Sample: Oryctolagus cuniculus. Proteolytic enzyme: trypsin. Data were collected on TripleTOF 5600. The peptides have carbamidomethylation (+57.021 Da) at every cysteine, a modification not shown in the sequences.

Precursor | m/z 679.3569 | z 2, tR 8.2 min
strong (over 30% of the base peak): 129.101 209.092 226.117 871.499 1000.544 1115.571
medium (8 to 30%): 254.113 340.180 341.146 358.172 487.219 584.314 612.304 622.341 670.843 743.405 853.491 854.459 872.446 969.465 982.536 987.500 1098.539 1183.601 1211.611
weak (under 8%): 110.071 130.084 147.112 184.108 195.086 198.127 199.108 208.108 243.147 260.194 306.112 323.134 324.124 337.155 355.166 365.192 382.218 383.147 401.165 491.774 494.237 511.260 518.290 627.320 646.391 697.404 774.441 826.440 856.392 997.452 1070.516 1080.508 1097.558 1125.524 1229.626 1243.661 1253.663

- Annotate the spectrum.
  871.499 -> y7, 1115.571 -> y9, 1000.544 -> y8, 129.101 -> y1-H2O, 226.117 -> b2-NH3, 854.459 -> y7-NH3, 982.536 -> y8-H2O, 1183.601 -> a10, 1098.539 -> b9, 358.172 -> b3, 670.843 -> prec-NH3^2, 487.219 -> b4, 1211.611 -> b10, 341.146 -> b3-NH3, 622.341 -> y10^2, 853.491 -> y7-H2O, 511.260 -> internal EPQR, 1097.558 -> y9-H2O, 147.112 -> y1, 1080.508 -> b9-H2O, 243.147 -> b2, 260.194 -> y2, 382.218 -> internal PQR, 997.452 -> b8, 130.084 -> y1-NH3, 491.774 -> y8-H2O^2, 646.391 -> y5, 774.441 -> y6, 1243.661 -> y10

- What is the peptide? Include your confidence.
  NKDEPQRETLK, probability 0.99

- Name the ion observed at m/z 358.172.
  The ion b3 gives the peak at m/z 358.172; it corresponds to the first 3 residues (NKD), charge 1+.

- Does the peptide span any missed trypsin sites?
  2 found, after K2 and R7.

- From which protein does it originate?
  CD9 antigen (A0A5F9DGR0), residues 250 to 260; number of other genes with the same peptide: 3.

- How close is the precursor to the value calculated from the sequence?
  m/z (calc) = 679.3571; error = -0.4 ppm.